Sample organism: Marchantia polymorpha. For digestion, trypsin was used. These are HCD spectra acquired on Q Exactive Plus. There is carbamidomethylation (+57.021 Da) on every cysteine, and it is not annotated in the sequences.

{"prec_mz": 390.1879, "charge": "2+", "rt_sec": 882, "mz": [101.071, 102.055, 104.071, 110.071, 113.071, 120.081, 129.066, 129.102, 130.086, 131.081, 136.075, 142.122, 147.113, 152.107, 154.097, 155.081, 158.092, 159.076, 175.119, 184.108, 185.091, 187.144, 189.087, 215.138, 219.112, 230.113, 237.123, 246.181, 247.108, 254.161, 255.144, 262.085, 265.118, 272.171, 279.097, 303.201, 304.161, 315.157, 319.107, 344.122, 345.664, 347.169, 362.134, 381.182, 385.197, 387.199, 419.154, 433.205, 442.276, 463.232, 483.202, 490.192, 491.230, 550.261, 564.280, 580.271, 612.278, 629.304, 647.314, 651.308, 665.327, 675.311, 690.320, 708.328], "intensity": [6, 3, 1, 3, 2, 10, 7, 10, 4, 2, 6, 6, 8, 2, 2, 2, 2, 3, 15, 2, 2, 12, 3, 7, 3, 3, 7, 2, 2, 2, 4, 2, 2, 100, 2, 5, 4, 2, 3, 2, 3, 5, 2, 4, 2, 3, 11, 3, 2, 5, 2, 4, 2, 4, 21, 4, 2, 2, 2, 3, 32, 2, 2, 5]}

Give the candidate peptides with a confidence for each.
AGTYDPR
Confidence: 0.99
Other possibilities: none found

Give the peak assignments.
101.07: a(2)
129.07: b(2)
131.08: int. GT-CO
136.08: imm(Y)
158.09: y(1)-NH3
159.08: int. GT
175.12: y(1)
230.11: b(3)
237.12: int. TY-CO
247.11: int. TY-H2O
254.16: y(2)-H2O
255.14: y(2)-NH3
265.12: int. TY
272.17: y(2)
279.10: int. YD
345.66: y(6)-H2O^2
381.18: prec-H2O^2
387.20: y(3)
490.19: b(5)-H2O
550.26: y(4)
651.31: y(5)
690.32: y(6)-H2O
708.33: y(6)

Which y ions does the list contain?
y1, y2, y3, y4, y5 and y6.

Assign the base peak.
The peak at m/z 272.171 is y(2): the last 2 residues (PR), charge 1+.

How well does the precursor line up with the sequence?
That is an error of +0.4 ppm, since the calculated m/z is 390.1878.